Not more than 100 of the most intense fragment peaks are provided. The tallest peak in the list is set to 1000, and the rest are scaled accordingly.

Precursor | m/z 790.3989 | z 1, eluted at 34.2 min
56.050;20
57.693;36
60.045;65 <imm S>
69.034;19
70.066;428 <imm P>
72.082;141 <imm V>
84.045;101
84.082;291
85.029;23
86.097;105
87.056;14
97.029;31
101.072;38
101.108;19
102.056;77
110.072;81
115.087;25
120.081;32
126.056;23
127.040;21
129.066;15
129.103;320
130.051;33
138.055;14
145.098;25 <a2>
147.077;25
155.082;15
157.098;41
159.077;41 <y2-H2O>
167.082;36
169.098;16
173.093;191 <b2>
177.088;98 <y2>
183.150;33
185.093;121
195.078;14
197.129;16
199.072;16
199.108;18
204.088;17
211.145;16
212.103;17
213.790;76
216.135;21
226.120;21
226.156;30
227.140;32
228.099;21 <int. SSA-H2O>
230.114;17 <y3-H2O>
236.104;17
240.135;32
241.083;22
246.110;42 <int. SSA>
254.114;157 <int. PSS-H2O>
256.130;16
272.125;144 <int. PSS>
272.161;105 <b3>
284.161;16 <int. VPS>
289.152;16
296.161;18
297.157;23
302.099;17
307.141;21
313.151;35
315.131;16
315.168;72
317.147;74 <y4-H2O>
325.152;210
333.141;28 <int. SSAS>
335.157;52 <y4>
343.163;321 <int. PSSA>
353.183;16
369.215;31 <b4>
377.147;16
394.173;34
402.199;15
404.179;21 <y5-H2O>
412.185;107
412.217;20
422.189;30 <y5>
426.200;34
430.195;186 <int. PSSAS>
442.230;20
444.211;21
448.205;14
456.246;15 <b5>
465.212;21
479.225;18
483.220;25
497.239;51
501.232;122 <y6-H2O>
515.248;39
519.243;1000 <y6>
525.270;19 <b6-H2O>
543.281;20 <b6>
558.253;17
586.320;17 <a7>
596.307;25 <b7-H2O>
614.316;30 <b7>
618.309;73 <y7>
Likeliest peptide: TAVPSSASA
Posterior probability: 98%
Formula: C32H55N9O14
Calculated mass: 789.3868 Da
Precursor mass error: +6.0 ppm
Explained intensity: 55%
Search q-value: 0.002
Protein match: Lysine-specific demethylase RSBN1L (RSBN1L, Q6PCB5)
Location: 110-118
Protein's organism: Homo sapiens
Neutral mass: 789.392 Da

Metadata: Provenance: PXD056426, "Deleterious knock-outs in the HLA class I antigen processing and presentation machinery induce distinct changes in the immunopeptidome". The sample was taken from Homo sapiens. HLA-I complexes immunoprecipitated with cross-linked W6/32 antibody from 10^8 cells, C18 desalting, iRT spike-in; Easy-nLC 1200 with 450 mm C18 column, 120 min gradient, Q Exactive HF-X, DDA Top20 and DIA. Sample details: strain: HAP1; material: cultured cells; extract: HLA class I immunopeptides (W6/32 immunoprecipitation). Was there a digestion step? No, the peptides were measured without protease treatment. Fragmentation method: HCD.